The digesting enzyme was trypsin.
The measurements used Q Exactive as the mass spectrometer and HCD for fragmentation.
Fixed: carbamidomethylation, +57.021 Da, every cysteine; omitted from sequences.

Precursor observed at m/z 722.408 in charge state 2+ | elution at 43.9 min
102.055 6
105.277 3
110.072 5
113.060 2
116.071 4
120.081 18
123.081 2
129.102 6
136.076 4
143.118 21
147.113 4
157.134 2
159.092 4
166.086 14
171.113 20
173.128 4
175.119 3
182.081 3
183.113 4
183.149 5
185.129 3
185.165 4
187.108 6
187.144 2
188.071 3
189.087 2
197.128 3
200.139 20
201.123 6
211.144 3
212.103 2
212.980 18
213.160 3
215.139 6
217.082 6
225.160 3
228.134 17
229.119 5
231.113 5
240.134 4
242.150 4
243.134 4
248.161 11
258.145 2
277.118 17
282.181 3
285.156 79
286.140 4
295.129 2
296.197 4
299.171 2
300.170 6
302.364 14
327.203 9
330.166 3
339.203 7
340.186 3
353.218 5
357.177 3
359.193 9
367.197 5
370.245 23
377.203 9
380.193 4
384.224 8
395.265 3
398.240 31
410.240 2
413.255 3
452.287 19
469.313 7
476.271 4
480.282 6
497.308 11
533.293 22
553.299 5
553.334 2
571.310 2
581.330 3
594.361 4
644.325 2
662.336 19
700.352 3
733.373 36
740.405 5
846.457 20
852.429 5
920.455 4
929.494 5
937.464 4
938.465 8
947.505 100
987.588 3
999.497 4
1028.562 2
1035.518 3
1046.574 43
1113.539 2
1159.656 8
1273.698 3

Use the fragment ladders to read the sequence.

Since the precursor at m/z 722.408 has charge 2+, its neutral mass is 1442.801 Da.

The y ladder begins at 19.018 (water plus a proton) and is read from the C-terminus:
y1 147.113: +128.095 = K
y2 248.161: +101.048 = T
y3 377.203: +129.042 = E
y4 476.271: +99.068 = V
y5 533.293: +57.022 = G
y6 662.336: +129.043 = E
y7 733.373: +71.037 = A
y8 846.457: +113.084 = L/I
y9 947.505: +101.048 = T
y10 1046.574: +99.069 = V
y11 1159.656: +113.082 = L/I
y12 1273.698: +114.042 = N
From the final y ion to the whole peptide (MH+): 170.11 = a mass that would fit A + V, or G + L/I

Stepping through the b ions from the N-terminus, beginning from a proton (1.007):
b2 171.113: +170.106 = a mass that would fit A + V, or G + L/I
b3 285.156: +114.043 = N
b4 398.240: +113.084 = L/I
b5 497.308: +99.068 = V

Partial sequence: {170.106}NLVTLAEGVETK. L = Leu or Ile.

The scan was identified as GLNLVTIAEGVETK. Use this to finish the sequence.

GL weighs 170.106, for the gap of 170.106.
Its calculated mass is 1442.798 Da, and the precursor gives 1442.801.

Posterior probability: 99%
Annotated peaks: 147.113 [y1] | 248.161 [y2] | 377.203 [y3] | 476.271 [y4] | 533.293 [y5] | 662.336 [y6] | 733.373 [y7] | 846.457 [y8] | 947.505 [y9] | 1046.574 [y10] | 1159.656 [y11] | 1273.698 [y12] | 171.113 [b2] | 285.156 [b3] | 398.240 [b4] | 497.308 [b5] | 129.102 [y1-18] | 359.193 [y3-18] | 644.325 [y6-18] | 929.494 [y9-18] | 1028.562 [y10-18] | 480.282 [b5-17] | 581.330 [b6-17] | 143.118 [a2] | 370.245 [a4] | 469.313 [a5] | 157.134 [internal-IA-28] | 173.128 [internal-VT-28] | 183.113 [internal-VT-18] | 185.129 [internal-IA] | 185.165 [internal-LV-28] | 187.144 [internal-TI-28] | 197.128 [internal-TI-18] | 200.139 [internal-LN-28] | 201.123 [internal-VT] | 213.160 [internal-LV] | 215.139 [internal-TI] | 228.134 [internal-LN] | 229.119 [internal-VE] | 286.140 [internal-EGV] | 327.203 [internal-NLV] | 330.166 [internal-VET] | 357.177 [internal-AEGV] | 102.055 [immonium E]